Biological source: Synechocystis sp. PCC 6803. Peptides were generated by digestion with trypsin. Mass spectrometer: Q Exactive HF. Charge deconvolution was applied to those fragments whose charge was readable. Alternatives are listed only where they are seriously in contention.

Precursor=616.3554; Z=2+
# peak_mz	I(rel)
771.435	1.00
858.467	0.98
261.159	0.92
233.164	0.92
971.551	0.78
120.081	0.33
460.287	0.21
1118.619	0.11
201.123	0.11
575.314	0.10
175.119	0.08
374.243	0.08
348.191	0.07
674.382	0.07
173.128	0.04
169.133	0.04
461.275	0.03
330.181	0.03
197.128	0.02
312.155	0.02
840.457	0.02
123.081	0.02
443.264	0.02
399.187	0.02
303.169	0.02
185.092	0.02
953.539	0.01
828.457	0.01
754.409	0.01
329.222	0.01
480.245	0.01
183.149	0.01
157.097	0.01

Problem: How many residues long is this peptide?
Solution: Its length is 11 residues.

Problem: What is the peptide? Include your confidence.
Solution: IFISPVDSVVR - 0.99

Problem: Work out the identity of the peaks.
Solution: imm. F = 120.081, internal SP-28 = 157.097, internal PV-28 = 169.133, internal IS-28 = 173.128, y1 = 175.119, internal SP = 185.092, internal PV = 197.128, internal IS = 201.123, a2 = 233.164, b2 = 261.159, internal PVD = 312.155, internal FIS-18 = 330.181, internal FIS = 348.191, b3 = 374.243, internal SPVD = 399.187, b4-18 = 443.264, y4 = 460.287, b4 = 461.275, y5 = 575.314, y6 = 674.382, b7-18 = 754.409, y7 = 771.435, y8-18 = 840.457, y8 = 858.467, y9-18 = 953.539, y9 = 971.551, y10 = 1118.619